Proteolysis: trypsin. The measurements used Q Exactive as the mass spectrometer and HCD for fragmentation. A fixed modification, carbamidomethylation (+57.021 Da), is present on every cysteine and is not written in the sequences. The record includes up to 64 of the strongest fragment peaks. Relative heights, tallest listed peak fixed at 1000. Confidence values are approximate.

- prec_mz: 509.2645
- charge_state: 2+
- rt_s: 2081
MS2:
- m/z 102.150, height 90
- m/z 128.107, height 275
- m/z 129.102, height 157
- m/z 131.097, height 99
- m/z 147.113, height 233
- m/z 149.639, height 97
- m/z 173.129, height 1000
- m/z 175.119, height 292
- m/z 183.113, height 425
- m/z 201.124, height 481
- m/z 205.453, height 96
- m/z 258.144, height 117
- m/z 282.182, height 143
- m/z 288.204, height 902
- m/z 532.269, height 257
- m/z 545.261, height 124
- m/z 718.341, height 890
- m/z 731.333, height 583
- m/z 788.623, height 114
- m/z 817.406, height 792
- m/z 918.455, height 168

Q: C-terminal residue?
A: Lysine (K)

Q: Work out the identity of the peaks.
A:
129.102,y1-H2O
147.113,y1
173.129,a2
183.113,b2-H2O
201.124,b2
258.144,y2-H2O
282.182,b3-H2O
532.269,y5
718.341,y7
817.406,y8
918.455,y9

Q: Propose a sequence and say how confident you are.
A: VTVGEGQAEK
Confidence: 99%

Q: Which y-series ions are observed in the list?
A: y1, y5, y7, y8 and y9.

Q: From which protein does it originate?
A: Glycine cleavage system P protein (LOC112278523, A0A2K1IAR7), residues 459 to 468.

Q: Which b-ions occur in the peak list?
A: b2.

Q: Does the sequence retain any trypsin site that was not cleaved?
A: None were missed.